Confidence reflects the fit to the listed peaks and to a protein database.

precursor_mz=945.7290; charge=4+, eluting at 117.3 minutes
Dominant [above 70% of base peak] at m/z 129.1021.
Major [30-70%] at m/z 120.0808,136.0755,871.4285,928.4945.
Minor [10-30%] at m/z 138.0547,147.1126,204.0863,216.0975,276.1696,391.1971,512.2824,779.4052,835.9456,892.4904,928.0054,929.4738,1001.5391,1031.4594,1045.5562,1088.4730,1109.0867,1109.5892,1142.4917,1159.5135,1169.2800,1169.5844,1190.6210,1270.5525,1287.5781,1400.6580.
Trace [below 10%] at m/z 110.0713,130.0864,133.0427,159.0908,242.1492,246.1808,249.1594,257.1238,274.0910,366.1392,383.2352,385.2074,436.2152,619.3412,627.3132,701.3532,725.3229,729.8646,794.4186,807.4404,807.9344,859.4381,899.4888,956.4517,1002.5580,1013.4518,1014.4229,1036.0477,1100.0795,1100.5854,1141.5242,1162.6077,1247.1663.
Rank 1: FKDLGEEHFK(+57.02)GLVLIAFSQYLQQC(+57.02)PFDEHVK (confidence 35%); else FKDLGEEH(+57.02)FKGLVLIAFSQYLQQC(+57.02)PFDEHVK (confidence 30%); else none of these (confidence 35%)
The fragments leave the site open.
Neutral mass: 3778.887 Da
Assignments for the first candidate:
imm. H	110.0713
imm. F	120.0808
y1-H2O	129.1021
y1-NH3	130.0864
imm. C(cam)	133.0427
imm. Y	136.0755
y1	147.1126
int SQ	216.0975
int LQ	242.1492
y2	246.1808
int QQ	257.1238
b2	276.1696
y3	383.2352
b3	391.1971
y7^2+	436.2152
y4	512.2824
y5	627.3132
int PFDEHV	725.3229
b12^2+	729.8646
b13^2+	779.4052
b14^2+	835.9456
y7	871.4285
b15^2+	892.4904
b16^2+	928.0054
b8	956.4517
b17^2+	1001.5391
y8-H2O	1013.4518
y8-NH3	1014.4229
y8	1031.4594
b18-H2O^2+	1036.0477
b19-H2O^2+	1100.0795
b19-NH3^2+	1100.5854
b19^2+	1109.0867
b19^2+ iso1	1109.5892
y9-NH3	1142.4917
y9	1159.5135
b20^2+	1190.6210
b21^2+	1247.1663
y10-NH3	1270.5525
y10	1287.5781
y11	1400.6580

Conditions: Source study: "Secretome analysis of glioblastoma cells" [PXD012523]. The sample under study is from Homo sapiens. Conditions of this sample: strain: LN308 glioblastoma cell line; material: conditioned medium (secretome); medium: serum-free DMEM; extract: ethanol-precipitated proteins, tryptic digest. Proteins were digested with trypsin. MS instrument: Q Exactive | fragmentation: HCD.